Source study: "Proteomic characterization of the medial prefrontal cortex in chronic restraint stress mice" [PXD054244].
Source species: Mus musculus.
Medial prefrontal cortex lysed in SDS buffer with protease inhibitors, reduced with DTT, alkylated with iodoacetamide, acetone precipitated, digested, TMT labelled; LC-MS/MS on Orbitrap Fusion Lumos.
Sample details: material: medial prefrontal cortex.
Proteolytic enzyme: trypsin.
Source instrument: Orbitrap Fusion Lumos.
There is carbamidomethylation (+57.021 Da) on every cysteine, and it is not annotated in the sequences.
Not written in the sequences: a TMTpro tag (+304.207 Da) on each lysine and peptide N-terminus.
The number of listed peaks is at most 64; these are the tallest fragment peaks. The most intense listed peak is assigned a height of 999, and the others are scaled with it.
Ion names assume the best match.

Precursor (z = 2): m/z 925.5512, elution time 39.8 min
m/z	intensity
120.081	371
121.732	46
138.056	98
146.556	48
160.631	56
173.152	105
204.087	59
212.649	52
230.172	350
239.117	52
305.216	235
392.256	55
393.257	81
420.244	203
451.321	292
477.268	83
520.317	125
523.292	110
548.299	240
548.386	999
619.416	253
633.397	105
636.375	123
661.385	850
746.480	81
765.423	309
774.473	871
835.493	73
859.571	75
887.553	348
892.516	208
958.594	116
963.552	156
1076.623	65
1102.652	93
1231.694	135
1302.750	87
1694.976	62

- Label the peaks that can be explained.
  451.321: y1, 548.386: y2, 619.416: y3, 835.493: y5, 892.516: y6, 963.552: y7, 1076.623: y8, 420.244: b1, 477.268: b2, 548.299: b3, 661.385: b4, 774.473: b5, 887.553: b6, 958.594: b7, 1102.652: b9, 1231.694: b10, 1302.750: b11, 392.256: a1, 520.317: a3, 633.397: a4, 746.480: a5, 305.216: tag ion

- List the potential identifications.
  DGALLIAGSEAPK
ID confidence: confident

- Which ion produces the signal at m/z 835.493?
  At m/z 835.493 the ion is y5, which denotes the last 5 residues (SEAPK), charge 1+.

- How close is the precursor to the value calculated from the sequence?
  m/z calculated: 925.5476. Resulting error: +3.9 ppm.